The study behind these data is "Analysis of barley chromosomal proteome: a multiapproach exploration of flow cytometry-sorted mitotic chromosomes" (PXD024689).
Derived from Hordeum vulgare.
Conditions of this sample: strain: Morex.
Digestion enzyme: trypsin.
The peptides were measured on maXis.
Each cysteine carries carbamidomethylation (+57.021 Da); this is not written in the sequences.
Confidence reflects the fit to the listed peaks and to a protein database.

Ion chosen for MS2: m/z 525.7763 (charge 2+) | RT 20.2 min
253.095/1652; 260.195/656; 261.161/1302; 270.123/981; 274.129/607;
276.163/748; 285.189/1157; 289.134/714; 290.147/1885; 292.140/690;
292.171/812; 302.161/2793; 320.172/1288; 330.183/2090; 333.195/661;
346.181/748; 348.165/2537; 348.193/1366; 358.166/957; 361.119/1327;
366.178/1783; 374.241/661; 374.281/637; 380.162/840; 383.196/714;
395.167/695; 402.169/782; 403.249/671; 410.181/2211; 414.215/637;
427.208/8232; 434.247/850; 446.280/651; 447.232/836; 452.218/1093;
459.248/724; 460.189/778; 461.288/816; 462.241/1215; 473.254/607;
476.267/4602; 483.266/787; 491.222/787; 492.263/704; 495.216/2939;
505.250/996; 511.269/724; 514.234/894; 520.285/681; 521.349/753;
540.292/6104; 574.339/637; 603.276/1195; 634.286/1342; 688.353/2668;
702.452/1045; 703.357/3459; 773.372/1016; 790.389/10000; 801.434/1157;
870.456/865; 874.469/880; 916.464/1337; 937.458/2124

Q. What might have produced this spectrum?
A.
#1 LFSYIHDR: confident

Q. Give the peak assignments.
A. 290.147 -> y2; 427.208 -> y3; 540.292 -> y4; 703.357 -> y5; 790.389 -> y6; 937.458 -> y7; 261.161 -> b2; 348.193 -> b3; 410.181 -> y3-NH3; 330.183 -> b3-H2O; 253.095 -> int(HD); 366.178 -> int(IHD); 414.215 -> int(YIH)

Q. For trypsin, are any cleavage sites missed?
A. None.

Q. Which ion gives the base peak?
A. m/z 790.389: y6, the last 6 residues (SYIHDR), charge 1+.